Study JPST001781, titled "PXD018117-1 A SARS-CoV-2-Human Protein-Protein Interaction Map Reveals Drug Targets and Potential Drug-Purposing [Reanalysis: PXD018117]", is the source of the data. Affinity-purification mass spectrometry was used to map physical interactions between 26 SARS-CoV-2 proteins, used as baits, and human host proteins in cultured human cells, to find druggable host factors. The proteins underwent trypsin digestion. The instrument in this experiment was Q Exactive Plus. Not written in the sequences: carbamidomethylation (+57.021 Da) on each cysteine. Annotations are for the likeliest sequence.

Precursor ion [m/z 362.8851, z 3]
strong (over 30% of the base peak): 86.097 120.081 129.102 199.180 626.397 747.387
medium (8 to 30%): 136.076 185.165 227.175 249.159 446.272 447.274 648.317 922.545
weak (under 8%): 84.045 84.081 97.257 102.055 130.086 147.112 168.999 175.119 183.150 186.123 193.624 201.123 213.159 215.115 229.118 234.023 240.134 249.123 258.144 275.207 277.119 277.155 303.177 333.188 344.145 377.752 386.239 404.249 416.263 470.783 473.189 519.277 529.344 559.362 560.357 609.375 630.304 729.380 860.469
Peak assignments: 147.112 = y1 +K, 275.207 = y2 +K, 404.249 = y3 +E, 519.277 = y4 +D, 648.317 = y5 +E, 747.387 = y6 +V, 860.469 = y7 +I, 227.175 = b2 +LL, 129.102 = y1-H2O, 130.086 = y1-NH3, 386.239 = y3-H2O, 193.624 = y3-H2O++, 630.304 = y5-H2O, 729.380 = y6-H2O, 199.180 = a2, 185.165 = internal IV-CO, 201.123 = internal VE-CO, 213.159 = internal IV, 229.118 = internal VE, 240.134 = internal EK-H2O, 258.144 = internal EK, 344.145 = internal VED, 473.189 = internal VEDE, 84.045 = Imm-E-H2O, 84.081 = Imm-K-NH3, 86.097 = Imm-L/I, 102.055 = Imm-E
Top hit: LLIVEDEKK
Chance of being right: 0.50
Not ruled out: ILIVEDEKK, probability 0.50
Precursor neutral mass: 1085.633 Da